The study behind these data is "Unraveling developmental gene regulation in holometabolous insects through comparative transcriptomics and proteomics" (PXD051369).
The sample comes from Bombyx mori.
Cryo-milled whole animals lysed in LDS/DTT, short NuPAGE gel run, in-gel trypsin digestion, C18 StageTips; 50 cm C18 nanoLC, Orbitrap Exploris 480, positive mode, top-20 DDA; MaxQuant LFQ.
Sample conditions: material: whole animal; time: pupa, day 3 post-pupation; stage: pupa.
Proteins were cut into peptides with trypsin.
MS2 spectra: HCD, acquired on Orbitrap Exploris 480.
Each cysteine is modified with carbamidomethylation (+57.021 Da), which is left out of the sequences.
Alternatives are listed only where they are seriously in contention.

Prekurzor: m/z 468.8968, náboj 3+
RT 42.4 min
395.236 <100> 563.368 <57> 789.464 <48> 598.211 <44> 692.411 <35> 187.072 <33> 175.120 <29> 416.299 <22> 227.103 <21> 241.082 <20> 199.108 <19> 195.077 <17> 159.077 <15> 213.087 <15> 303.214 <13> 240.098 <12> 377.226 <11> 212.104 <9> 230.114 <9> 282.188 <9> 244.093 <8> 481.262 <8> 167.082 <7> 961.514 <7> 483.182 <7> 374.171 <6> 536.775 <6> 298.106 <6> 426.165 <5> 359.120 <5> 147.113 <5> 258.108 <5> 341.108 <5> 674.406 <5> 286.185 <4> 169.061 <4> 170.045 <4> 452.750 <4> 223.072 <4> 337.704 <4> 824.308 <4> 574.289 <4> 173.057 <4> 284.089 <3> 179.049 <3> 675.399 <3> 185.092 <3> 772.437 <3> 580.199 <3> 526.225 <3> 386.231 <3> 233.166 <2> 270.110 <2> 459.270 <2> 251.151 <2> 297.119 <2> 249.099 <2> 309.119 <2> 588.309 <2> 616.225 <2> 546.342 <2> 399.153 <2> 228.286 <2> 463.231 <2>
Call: QEGEGDPEFIKR, 0.99
PTMs: none
Elemental formula: C60H93N17O22
Precursor error: +0.3 ppm
Matched intensity: 87%
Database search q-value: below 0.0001
Protein match: Troponin T (692913, Q2F5V0)
Protein positions: 28-39
Protein's organism: Bombyx mori
Neutral mass: 1403.669 Da
Order not shown by the fragments: Q1-E2, G3-E4
Explained peaks:
159.08 → internal EG-28
169.06 → internal EG-18
173.06 → internal GD
175.12 → y1
185.09 → internal DP-28
187.07 → internal EG
199.11 → internal PE-28
213.09 → internal DP
227.10 → internal PE
230.11 → a2
240.10 → b2-18
241.08 → b2-17
244.09 → internal GEG
258.11 → b2
270.11 → internal GDP
282.19 → y4^2
286.19 → y2-17
297.12 → b3-18
298.11 → b3-17
303.21 → y2
337.70 → y5-18^2
359.12 → internal GEGD
374.17 → internal PEF
386.23 → y6-18^2
395.24 → y6^2
399.15 → internal EGDP
416.30 → y3
426.17 → b4-18
452.75 → y7^2
481.26 → y8^2
483.18 → b5-18
536.78 → y9-18^2
546.34 → y4-17
563.37 → y4
574.29 → y10^2
598.21 → b6-18
616.23 → b6
674.41 → y5-18
692.41 → y5
772.44 → y6-17
789.46 → y6
824.31 → b8-18
961.51 → y8